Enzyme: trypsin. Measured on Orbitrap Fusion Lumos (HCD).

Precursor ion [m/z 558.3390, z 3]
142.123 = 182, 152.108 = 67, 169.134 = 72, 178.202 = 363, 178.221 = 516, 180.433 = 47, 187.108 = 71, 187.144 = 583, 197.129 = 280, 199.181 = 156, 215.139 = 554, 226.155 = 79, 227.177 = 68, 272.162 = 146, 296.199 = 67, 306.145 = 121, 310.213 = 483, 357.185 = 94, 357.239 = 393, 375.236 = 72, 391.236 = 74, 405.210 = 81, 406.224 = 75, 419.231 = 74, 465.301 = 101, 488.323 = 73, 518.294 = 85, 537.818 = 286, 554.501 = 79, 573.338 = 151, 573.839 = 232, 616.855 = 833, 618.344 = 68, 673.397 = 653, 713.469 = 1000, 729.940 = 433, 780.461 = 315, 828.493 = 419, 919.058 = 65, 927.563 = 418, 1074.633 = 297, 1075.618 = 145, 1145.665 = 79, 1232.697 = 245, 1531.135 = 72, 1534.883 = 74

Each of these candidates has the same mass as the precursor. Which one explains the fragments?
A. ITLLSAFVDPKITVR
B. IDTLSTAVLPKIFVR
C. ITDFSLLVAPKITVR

A, sequence ITLLSAFVDPKITVR.

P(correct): 99%
Fragment matches: y3 (375.236), y4 (488.323), y6 (713.469), y6++ (357.239), y7 (828.493), y8 (927.563), y9 (1074.633), y9++ (537.818), y10 (1145.665), y10++ (573.338), y11 (1232.697), y11++ (616.855), y12++ (673.397), y13++ (729.940), y14++ (780.461), b2 (215.139), b2-H2O (197.129), b3-H2O (310.213), a2 (187.144), internal-LL-CO (199.181), internal-PK (226.155), internal-LL (227.177), internal-LSA (272.162), internal-SAF (306.145), internal-LSAF (419.231)